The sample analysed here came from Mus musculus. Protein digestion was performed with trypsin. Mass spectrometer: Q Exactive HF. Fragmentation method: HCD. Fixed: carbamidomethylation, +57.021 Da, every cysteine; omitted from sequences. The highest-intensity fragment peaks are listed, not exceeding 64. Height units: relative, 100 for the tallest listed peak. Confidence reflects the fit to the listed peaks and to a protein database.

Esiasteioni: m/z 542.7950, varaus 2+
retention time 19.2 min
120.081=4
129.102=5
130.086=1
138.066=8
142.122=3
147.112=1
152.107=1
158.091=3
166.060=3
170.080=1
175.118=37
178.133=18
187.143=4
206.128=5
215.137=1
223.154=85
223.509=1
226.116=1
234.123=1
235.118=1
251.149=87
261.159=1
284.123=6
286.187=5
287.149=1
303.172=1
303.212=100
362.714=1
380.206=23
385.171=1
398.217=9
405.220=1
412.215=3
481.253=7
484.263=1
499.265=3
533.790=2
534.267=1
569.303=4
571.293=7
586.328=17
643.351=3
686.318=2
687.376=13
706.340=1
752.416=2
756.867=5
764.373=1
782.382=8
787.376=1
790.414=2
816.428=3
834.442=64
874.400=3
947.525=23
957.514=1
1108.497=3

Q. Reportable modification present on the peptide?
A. None to report.

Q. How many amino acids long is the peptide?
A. 9 amino acid residues.

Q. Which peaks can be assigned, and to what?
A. y1 = 175.118; y2 = 303.212; y5 = 586.328; y6 = 687.376; y7 = 834.442; y8 = 947.525; b2 = 251.149; b3 = 398.217; b4 = 499.265; b7 = 782.382; y1-NH3 = 158.091; y2-NH3 = 286.187; y5-NH3 = 569.303; y7-H2O = 816.428; b3-H2O = 380.206; b4-H2O = 481.253; b7-H2O = 764.373; a2 = 223.154; p-H2O(2+) = 533.790; int(LF) = 261.159; int(PAD) = 284.123; int(TPAD) = 385.171; int(PADK) = 412.215; Imm-F = 120.081

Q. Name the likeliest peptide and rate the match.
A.
1. HLFTPADKR 0.99